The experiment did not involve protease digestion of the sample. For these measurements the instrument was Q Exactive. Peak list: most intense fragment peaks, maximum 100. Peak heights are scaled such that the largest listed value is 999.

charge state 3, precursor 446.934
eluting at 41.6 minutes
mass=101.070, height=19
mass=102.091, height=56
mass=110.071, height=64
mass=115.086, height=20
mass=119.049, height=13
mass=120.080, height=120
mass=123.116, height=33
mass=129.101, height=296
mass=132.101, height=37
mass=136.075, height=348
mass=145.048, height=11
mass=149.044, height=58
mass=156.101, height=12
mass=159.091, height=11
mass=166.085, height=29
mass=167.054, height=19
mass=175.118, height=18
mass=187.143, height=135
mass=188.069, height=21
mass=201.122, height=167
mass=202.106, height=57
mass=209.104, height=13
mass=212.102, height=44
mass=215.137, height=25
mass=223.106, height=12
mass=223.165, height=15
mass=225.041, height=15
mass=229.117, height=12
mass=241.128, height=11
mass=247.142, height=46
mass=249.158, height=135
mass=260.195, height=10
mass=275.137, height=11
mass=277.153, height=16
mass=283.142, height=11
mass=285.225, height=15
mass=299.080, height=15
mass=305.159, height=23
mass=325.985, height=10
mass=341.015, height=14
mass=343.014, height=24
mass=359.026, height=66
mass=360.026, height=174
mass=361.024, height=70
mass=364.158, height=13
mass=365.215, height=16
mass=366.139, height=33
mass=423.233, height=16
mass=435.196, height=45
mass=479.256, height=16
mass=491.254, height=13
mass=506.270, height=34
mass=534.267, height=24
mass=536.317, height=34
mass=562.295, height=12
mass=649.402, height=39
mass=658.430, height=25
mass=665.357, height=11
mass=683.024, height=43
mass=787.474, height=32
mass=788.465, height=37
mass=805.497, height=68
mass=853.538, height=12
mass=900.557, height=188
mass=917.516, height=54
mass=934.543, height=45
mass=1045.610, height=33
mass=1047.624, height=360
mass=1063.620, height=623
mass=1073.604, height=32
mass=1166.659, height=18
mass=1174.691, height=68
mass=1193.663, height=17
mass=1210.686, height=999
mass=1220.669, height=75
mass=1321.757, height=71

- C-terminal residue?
  Phenylalanine, symbol F.

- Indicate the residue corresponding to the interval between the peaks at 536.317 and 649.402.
  Observed 113.085, residue mass 113.084, matched to leucine or isoleucine (L/I).

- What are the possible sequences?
  KYIERIITRF (firm)

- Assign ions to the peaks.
  y9 (1210.686) | y8 (1047.624) | immonium Y (136.075) | IT-CO internal (187.143) | YI-CO internal (249.158) | immonium F (120.080) | y6 (805.497) | y7-NH3 (917.516) | y7 (934.543) | y5 (649.402) | y4 (536.317) | y1 (166.085) | IT internal (215.137) | y2-NH3 (305.159) | y9-NH3 (1193.663) | YI internal (277.153) | y3 (423.233) | YIER internal (562.295) | b2-NH3 (275.137)

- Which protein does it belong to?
  Protein ecdysoneless homolog (ECD, O95905), residues 37 to 46.

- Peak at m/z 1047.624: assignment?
  The peak at m/z 1047.624 comes from y8, that is, the last 8 residues (IERIITRF), charge 1+.